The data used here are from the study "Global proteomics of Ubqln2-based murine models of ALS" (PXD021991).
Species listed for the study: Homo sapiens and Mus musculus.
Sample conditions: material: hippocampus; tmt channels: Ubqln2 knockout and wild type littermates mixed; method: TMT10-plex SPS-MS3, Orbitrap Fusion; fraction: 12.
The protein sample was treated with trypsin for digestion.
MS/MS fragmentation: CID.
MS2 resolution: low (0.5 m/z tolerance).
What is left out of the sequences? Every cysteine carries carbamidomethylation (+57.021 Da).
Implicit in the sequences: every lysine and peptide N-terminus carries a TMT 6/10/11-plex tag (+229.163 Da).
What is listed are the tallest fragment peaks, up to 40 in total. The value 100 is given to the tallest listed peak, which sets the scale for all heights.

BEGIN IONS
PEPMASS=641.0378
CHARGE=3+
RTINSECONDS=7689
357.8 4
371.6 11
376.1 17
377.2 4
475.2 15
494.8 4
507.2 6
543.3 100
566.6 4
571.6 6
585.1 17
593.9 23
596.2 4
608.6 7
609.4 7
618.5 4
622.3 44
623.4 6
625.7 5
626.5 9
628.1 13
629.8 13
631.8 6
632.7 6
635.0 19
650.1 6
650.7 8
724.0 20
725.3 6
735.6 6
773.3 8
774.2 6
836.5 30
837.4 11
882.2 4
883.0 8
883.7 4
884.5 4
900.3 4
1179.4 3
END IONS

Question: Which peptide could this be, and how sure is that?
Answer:
- NRLEPMDTIFVK (high)

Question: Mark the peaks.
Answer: y1 376.1 | y2 475.2 | y3 622.3 | y4 735.6 | y5 836.5 | y8 1179.4 | b4^2 371.6 | b7^2 543.3 | b8^2 593.9 | b10^2 724.0 | b11^2 773.3 | b3-17 596.2 | b4-17 725.3 | p-18^3 635.0 | y1 M+1 377.2 | y3 M+1 623.4 | y5 M+1 837.4

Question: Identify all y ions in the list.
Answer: y1, y2, y3, y4, y5 and y8.

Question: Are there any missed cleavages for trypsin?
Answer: 1 altogether: after R2.